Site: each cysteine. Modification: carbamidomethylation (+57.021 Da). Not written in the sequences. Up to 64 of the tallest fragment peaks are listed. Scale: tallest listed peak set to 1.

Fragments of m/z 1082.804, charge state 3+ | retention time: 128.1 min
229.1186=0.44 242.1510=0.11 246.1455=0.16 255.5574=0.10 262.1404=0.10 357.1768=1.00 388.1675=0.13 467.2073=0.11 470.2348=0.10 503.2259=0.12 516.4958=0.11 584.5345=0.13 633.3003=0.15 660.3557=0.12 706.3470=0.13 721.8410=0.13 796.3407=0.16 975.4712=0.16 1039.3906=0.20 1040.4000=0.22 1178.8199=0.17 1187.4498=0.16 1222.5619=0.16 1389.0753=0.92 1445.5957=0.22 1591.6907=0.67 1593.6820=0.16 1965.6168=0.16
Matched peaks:
* 470.2348 = y4
* 633.3003 = y5 +Y
* 975.4712 = y8 +GWV
* 1591.6907 = y13
* 796.3407 = y13++
* 1389.0753 = y23++
* 229.1186 = b2 +DL
* 357.1768 = b3 +Q
* 242.1510 = internal-LQ
* 503.2259 = internal-PSGFN
Rank 1: DLQLPSGFNCNFDFPEETCGWVYDHAK (prob. 90%)
Modifications: only the fixed ones | Chemical formula: C145H200N36O46S2 | Backbone bonds with an ion: 7 of 26 | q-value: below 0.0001 | Source protein: Neuropilin-2 (Nrp2, O35375) | Location: 637-663 | Measured neutral mass: 3245.390 Da | Residues the ladder does not order: D1-L2, P5-F14, P15-C19, G20-V22, D24-K27

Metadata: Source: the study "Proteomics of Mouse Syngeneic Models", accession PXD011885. Sample source (organism): Mus musculus. The sample: strain: LLCsr; tumor type: lung cancer; extract: membrane-enriched fraction. The protease here was trypsin. Acquisition: HCD on Q Exactive.